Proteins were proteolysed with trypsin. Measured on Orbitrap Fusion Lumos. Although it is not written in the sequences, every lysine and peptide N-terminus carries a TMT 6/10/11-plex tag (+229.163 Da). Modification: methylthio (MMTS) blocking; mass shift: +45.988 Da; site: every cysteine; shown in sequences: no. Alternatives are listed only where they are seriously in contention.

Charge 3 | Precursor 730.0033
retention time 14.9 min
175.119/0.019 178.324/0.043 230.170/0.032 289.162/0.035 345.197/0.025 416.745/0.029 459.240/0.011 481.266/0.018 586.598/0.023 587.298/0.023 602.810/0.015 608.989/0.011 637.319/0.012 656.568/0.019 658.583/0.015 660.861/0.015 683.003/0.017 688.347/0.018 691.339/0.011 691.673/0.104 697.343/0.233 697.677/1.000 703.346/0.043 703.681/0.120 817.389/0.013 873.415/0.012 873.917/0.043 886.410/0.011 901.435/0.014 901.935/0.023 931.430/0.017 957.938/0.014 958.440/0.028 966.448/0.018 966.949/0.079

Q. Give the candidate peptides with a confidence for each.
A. DGGQTES[Phospho]NEEGKENR
Estimated probability: 99%

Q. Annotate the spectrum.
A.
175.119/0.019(y1) 178.324/0.043(?) 230.170/0.032(intact tag) 289.162/0.035(y2) 345.197/0.025(b1) 416.745/0.029(y5++) 459.240/0.011(b3) 481.266/0.018(y6++) 586.598/0.023(?) 587.298/0.023(b4) 602.810/0.015(y8++) 608.989/0.011(?) 637.319/0.012(y9-H3PO4++) 656.568/0.019(?) 658.583/0.015(?) 660.861/0.015(?) 683.003/0.017(?) 688.347/0.018(b5) 691.339/0.011(?) 691.673/0.104(?) 697.343/0.233(parent-H3PO4+++) 697.677/1.000(?) 703.346/0.043(?) 703.681/0.120(?) 817.389/0.013(b6) 873.415/0.012(y14-H3PO4++) 873.917/0.043(?) 886.410/0.011(b7-H3PO4) 901.435/0.014(b13-H3PO4++) 901.935/0.023(b13-H3PO4++ iso1) 931.430/0.017(?) 957.938/0.014(?) 958.440/0.028(?) 966.448/0.018(?) 966.949/0.079(?)